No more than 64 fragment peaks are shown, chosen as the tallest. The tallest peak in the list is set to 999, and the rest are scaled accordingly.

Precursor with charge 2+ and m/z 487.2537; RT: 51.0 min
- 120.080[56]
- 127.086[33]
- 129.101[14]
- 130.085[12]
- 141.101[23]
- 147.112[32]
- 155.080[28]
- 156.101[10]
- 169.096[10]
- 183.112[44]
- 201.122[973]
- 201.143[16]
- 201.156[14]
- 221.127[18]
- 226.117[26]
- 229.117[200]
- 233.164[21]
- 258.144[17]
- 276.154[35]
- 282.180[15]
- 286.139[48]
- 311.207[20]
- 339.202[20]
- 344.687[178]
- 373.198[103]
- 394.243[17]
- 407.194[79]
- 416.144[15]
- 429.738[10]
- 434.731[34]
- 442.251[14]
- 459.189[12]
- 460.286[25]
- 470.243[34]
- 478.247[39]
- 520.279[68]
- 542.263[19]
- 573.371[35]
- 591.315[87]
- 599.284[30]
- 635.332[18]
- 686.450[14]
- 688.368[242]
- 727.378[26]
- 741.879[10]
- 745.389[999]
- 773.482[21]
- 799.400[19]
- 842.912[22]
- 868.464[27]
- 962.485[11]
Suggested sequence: DLGPALMEK (confidence 0.99)
PTMs: none
Formula: C42H72N10O14S
Calculated mass: 972.4950 Da
Precursor error: -2.2 ppm
Intensity explained: 86%
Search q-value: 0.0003
Observed mass: 972.493 Da
Marked peaks: 147.11 y1, 276.15 y2, 407.19 y3, 520.28 y4, 591.32 y5, 688.37 y6, 344.69 y6++, 745.39 y7, 373.20 y7++, 429.74 y8++, 229.12 b2, 286.14 b3, 129.10 y1-H2O, 130.09 y1-NH3, 727.38 y7-H2O, 201.12 a2, 258.14 a3, 478.25 p-H2O++, 127.09 int GP-CO, 141.10 int PA-CO, 155.08 int GP, 169.10 int PA, 226.12 int GPA, 282.18 int PAL, 339.20 int LGPA, 542.26 int PALME

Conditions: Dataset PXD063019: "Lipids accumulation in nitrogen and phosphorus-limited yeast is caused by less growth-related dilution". Species in the dataset: Yarrowia lipolytica and Rhodotorula toruloides. Sample details: strain: IFO0880; material: cells; method: label-free data-dependent acquisition, Orbitrap Fusion Lumos. The proteins had been digested by trypsin. MS2 fragmentation method: HCD.